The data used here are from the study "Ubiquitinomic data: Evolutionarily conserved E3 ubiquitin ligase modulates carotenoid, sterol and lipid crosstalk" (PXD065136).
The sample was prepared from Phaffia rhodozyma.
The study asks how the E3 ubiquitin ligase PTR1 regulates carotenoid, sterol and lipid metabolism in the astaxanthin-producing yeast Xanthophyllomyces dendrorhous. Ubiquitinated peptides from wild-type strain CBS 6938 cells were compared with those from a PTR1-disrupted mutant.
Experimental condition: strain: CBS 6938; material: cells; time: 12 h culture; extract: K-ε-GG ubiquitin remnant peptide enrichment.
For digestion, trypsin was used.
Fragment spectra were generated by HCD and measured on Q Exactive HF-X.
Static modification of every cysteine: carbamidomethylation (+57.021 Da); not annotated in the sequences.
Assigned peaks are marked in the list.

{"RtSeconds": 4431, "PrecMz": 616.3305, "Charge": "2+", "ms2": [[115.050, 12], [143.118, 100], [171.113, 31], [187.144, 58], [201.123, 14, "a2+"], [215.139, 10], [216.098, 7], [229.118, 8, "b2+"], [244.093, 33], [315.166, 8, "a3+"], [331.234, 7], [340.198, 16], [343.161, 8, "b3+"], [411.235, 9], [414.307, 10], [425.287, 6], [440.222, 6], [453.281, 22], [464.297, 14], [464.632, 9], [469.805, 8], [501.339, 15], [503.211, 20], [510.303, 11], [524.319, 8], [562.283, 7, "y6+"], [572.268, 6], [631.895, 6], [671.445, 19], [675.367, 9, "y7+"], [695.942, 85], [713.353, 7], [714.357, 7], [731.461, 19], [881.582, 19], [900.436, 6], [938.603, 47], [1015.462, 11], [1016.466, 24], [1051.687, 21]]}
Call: DLNTLIAEGSAK - fairly high, 90%
Chemical formula: C52H90N14O20
Calculated mass: 1230.6456 Da
Bond coverage: 4 of 11
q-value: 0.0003
Protein match: 60s acidic ribosomal protein p2 (A0A0F7SIB2)
Residues: 50-61
Organism: Phaffia rhodozyma
Observed mass: 1230.646 Da
Order not shown by the fragments: D1-L2, T4-L5, A7-K12